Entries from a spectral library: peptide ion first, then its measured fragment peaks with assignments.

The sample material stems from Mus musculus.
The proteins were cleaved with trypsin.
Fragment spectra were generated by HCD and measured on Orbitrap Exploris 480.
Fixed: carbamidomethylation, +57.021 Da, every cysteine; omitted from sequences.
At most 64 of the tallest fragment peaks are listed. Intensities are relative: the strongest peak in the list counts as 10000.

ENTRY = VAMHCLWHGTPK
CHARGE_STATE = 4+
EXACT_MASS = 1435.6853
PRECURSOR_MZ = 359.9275
MZ        RA        annotation
-----------------------------
175.119   10000
110.071   3490      imm. H
129.102   2068      y1-H2O
147.113   1877      y1
229.129   1518
127.086   1506
342.213   1356
187.144   1341
158.092   1277
185.128   1224
120.081   1186
130.086   1032      y1-NH3
244.165   1005      y2
159.092   992       imm. W
324.203   904
143.117   879       a2
136.075   807
201.123   723
157.133   717
260.195   612
568.276   554       y9 2+
384.223   496       y4-H2O
116.070   492
115.086   482
506.299   459
246.127   439
296.137   406       int HGT
379.188   398       y9 3+
227.806   390
298.096   387
130.065   379
180.610   376
171.113   369       b2
159.076   361
490.303   358
345.220   354
505.270   353
175.089   349
539.290   349       y5
370.202   341
204.133   332
288.200   322
340.147   318
442.300   302
353.668   300
280.671   296
170.060   293
274.154   291
569.263   285
597.256   284       int HCLW
226.155   278       y2-H2O
396.176   277
245.129   263
272.173   263
411.181   258       int HCL
197.128   258
620.330   250
215.138   249
186.123   244
450.245   242
112.086   242
459.297   239
231.115   238
173.129   238
//
Certainty: very high

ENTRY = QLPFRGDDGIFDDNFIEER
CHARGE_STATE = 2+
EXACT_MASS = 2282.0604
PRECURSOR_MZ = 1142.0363
MZ        RA        annotation
-----------------------------
1133.523  10000     prec-NH3 2+
929.446   4610      b8
1354.628  3884      y11
807.399   3693      y6
1133.049  2792
922.426   2782      y7
175.119   2461      y1
304.161   2079      y2
814.419   1465      b7
1361.649  1246      b12
1476.680  1136      b13
912.424   1099      b8-NH3
1124.518  926
1469.655  881       y12
214.155   861       a2
126.953   823
1459.657  622       b13-NH3
1125.538  586
911.436   547       b8-H2O
1344.627  519       b12-NH3
1184.520  508       y9
120.081   491       imm. F
1641.714  483       y14
433.205   467       y3
384.203   456
1021.464  451       y17 2+
126.898   434
1013.455  418       y17-NH3 2+ 13C
126.965   405
1642.693  400
126.008   394
197.128   353
1037.450  348       y8
125.952   348
242.149   345       b2
127.009   335
642.372   323       b5
790.376   313       y6-NH3
693.356   298       y5
1124.039  292
217.133   290
1012.956  283       y17-NH3 2+
797.395   279       b7-NH3
546.290   275       y4
110.071   270
1099.555  270       b10
158.092   267       y1-NH3
942.585   258
1082.527  252       b10-NH3
968.548   249
556.252   249
398.165   244
671.272   242
832.439   242
443.193   237
857.461   232
1573.736  232
688.300   220       int PFRGDD
348.122   217
796.401   217
126.940   215
1458.657  214       b13-H2O
1572.748  214
855.402   213
//
Certainty: very high

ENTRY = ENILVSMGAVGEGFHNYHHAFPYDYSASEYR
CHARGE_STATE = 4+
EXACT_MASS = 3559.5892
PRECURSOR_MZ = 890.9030
MZ        RA        annotation
-----------------------------
244.092   10000     b2
1250.532  7324      y10
357.177   5095      b3
1274.037  4095      y21 2+
226.082   3912      b2-H2O
339.165   3884      b3-H2O
801.372   3796
875.388   3555      y7
311.171   3248
1397.602  2757      y11
110.071   2607      imm. H
1181.509  2484      y19 2+ 13C
763.397   2173
1468.633  2049      y12
276.100   1898      int SMG
347.138   1836      int SMGA
338.183   1803      y2
1178.563  1669
1387.599  1661      y24 2+
452.250   1636      b4-H2O
1079.457  1614
1323.577  1500      y22 2+
425.183   1460
1181.013  1352      y19 2+
129.102   1320
397.208   1305
998.426   1296
185.164   1210      int LV-CO
199.180   1195      int IL-CO
227.175   1136      int IL
1153.484  1119      y9
175.118   1113      y1
712.327   1101      y6
929.468   1098
470.262   1082      b4
990.412   1074      y8
216.097   1059      a2
143.081   1048
762.830   1037
294.145   1034
1244.603  1026
275.170   982
1078.969  982       y17 2+
446.209   973
625.771   960       y10 2+
625.284   952       y5
1265.555  938
798.350   928
136.076   920       imm. Y
191.085   909
882.430   905
1605.696  899       y13
1359.599  897
147.112   882
871.883   879       y14 2+
1507.708  855
199.071   833
354.147   827
1277.630  827
538.268   819
424.255   789
1281.512  767
925.402   765       y24 3+
213.159   761       int LV
//
Certainty: very high